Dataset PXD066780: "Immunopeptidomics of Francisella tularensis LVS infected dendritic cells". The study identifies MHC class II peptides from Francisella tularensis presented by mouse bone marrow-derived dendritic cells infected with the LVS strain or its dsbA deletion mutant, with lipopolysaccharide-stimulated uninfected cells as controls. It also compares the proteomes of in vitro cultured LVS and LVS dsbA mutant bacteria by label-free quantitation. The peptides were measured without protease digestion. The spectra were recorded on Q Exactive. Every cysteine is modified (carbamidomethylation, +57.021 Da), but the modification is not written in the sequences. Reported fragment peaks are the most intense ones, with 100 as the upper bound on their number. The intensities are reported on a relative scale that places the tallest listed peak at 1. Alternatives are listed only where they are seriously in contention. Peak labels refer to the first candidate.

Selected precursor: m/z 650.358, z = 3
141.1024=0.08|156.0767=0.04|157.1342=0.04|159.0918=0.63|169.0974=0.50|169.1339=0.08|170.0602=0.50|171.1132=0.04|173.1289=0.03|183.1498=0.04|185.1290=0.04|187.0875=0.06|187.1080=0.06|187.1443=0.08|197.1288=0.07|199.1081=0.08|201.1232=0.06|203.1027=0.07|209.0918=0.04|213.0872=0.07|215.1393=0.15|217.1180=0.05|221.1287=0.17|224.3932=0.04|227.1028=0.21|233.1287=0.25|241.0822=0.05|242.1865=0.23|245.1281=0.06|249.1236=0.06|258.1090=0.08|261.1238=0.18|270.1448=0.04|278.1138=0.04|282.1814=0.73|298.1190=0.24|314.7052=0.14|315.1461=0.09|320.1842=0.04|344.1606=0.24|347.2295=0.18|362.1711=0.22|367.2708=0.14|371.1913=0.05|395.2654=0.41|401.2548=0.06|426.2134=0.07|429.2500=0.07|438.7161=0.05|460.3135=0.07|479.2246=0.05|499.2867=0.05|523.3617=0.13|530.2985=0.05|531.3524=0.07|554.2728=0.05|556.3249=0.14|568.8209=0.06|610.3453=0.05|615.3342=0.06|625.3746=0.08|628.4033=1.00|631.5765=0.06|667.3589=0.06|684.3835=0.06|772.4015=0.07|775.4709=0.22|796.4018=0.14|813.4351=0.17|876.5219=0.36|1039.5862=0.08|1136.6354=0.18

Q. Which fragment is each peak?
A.
* 159.0918 = imm W
* 217.1180 = y2-NH3
* 282.1814 = internal PAI
* 298.1190 = b2-NH3
* 314.7052 = y6++
* 315.1461 = b2
* 344.1606 = internal PYT-H2O
* 347.2295 = y3
* 362.1711 = internal PYT
* 371.1913 = internal IQE
* 395.2654 = internal PAIL
* 426.2134 = b3-NH3
* 429.2500 = internal FPAI
* 460.3135 = y4
* 499.2867 = internal KIQE
* 523.3617 = internal PAILK
* 531.3524 = y5
* 556.3249 = b4
* 568.8209 = y10++
* 628.4033 = y6
* 667.3589 = b5-NH3
* 684.3835 = b5
* 775.4709 = y7
* 796.4018 = b6-NH3
* 876.5219 = y8
* 1039.5862 = y9
* 1136.6354 = y10

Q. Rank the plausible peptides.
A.
  WQKIQEPYTFPAILKS, confident, 99%

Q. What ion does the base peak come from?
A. The ion observed at m/z 628.4033 is y6. It represents the last 6 residues (PAILKS), charge 1+.

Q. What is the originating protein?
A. N-acetylglucosamine-6-sulfatase (Gns, Q8BFR4, Mus musculus), residues 115 to 130.